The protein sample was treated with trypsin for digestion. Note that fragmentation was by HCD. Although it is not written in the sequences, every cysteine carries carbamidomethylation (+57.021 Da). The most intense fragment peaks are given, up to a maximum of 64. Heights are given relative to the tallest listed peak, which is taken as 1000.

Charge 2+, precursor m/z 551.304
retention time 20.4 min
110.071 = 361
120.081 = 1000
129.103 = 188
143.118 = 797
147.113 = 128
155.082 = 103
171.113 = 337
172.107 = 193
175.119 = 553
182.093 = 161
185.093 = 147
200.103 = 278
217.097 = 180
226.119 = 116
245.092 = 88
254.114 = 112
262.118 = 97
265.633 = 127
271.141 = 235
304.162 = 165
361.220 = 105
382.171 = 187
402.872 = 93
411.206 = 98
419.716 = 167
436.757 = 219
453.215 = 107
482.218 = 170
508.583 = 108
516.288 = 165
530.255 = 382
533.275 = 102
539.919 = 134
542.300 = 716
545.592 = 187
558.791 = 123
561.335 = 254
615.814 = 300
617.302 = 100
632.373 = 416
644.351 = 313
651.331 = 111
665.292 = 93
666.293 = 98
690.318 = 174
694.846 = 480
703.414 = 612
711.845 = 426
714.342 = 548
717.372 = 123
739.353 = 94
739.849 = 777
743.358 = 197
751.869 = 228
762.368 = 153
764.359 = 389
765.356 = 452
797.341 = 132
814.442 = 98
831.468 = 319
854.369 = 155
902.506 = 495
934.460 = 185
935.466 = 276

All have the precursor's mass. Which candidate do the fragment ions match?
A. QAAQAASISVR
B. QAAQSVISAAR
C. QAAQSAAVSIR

A: QAAQAASISVR. Matched ions (b and y): 9 for A, 6 for B and 6 for C.

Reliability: 0.99
Fragment annotation:
a2	172.107
y1	175.119
b2-H2O	182.093
b2	200.103
b3-NH3	254.114
b3	271.141
y3	361.220
b4-NH3	382.171
prec-H2O²⁺	542.300
y5	561.335
y6	632.373
y7	703.414
y8-NH3	814.442
y8	831.468
y9	902.506